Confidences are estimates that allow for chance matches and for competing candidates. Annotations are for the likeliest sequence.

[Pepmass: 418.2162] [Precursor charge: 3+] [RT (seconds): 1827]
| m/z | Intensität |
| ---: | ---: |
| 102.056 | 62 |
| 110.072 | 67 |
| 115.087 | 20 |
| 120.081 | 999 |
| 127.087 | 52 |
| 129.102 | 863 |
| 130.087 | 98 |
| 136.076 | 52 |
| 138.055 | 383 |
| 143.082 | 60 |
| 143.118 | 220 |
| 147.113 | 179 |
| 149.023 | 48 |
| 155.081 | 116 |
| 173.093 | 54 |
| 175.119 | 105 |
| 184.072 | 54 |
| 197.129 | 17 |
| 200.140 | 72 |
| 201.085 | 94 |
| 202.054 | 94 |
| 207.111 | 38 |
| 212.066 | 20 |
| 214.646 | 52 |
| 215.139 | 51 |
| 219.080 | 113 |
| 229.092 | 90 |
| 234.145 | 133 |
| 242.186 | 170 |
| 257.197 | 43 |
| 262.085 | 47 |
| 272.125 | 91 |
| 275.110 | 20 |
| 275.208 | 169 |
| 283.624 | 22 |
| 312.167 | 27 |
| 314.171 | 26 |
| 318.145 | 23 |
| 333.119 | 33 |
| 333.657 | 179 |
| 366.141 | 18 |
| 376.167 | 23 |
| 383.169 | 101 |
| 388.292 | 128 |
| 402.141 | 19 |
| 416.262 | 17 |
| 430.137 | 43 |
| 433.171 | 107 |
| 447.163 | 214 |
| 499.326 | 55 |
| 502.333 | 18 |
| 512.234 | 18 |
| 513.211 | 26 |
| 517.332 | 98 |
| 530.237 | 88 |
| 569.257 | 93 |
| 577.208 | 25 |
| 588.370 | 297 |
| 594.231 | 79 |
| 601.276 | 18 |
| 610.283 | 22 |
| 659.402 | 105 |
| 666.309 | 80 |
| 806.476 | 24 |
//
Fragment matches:
120.081: imm F
129.102: y1-H2O
588.370: y5
447.163: b4
147.113: y1
275.208: y2
388.292: y3
155.081: b2-CH4SO
219.080: b2
659.402: y6
383.169: b4-CH4SO
517.332: y4
130.087: y1-NH3
272.125: internal AAE
530.237: b5-CH4SO
594.231: b5
102.056: imm E
499.326: y4-H2O
430.137: b4-NH3
257.197: y2-H2O
333.119: b3
314.171: internal AEL
577.208: b5-NH3
806.476: y7
601.276: b6-CH4SO
Suggested sequence: AM[Oxidation]NNFAAELKK
Match probability: 99%
Competing matches: none
Mods: oxidation on M2
Explained intensity: 60%
Backbone bonds with an ion: 9 of 10
Taxon: Dreissena polymorpha
Residues whose order the peaks leave open: A1-M2

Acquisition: Sample origin: Dreissena polymorpha. Digestion of the proteins employed trypsin. Instrument of acquisition: Q Exactive HF.